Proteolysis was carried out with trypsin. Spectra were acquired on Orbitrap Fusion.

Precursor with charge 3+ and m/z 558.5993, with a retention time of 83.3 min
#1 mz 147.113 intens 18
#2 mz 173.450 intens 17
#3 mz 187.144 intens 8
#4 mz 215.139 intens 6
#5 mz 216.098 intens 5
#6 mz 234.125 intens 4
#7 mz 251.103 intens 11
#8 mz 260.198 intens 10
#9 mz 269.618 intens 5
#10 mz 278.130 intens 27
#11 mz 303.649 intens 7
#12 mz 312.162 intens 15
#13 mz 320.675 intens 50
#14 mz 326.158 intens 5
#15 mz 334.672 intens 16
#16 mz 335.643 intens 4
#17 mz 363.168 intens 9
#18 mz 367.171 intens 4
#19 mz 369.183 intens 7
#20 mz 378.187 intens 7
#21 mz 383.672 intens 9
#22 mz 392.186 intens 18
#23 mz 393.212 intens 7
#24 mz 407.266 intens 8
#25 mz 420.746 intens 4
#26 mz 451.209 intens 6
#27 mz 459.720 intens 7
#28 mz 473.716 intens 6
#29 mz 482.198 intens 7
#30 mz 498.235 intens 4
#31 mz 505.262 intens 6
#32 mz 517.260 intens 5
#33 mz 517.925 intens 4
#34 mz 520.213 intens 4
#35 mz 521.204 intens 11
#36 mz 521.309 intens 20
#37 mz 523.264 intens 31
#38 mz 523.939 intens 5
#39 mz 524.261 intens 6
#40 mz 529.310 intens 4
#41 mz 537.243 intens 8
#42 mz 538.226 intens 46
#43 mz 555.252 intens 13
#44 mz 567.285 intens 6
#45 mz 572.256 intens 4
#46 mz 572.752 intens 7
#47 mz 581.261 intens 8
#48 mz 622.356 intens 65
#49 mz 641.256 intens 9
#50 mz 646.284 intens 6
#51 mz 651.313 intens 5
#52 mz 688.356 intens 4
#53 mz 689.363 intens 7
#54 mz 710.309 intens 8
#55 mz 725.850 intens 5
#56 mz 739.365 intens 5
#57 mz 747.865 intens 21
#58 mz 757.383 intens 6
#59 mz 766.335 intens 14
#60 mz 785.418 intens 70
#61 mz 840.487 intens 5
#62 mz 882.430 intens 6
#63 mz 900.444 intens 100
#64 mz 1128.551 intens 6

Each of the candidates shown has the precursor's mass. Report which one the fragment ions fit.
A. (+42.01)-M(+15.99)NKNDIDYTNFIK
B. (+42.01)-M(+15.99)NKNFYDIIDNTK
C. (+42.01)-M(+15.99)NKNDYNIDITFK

Choice A, (+42.01)-M(+15.99)NKNDIDYTNFIK. Matched fragment ions of the b and y series: 9 for A, 2 for B and 2 for C.

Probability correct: 0.95
Interpreted peaks: {"900.444": "y7", "785.418": "y6", "622.356": "y5", "521.309": "y4", "147.113": "y1", "260.198": "y2", "363.168": "internal-TNF", "407.266": "y3", "393.212": "y6^2+", "882.430": "y7-H2O", "1128.551": "y9"}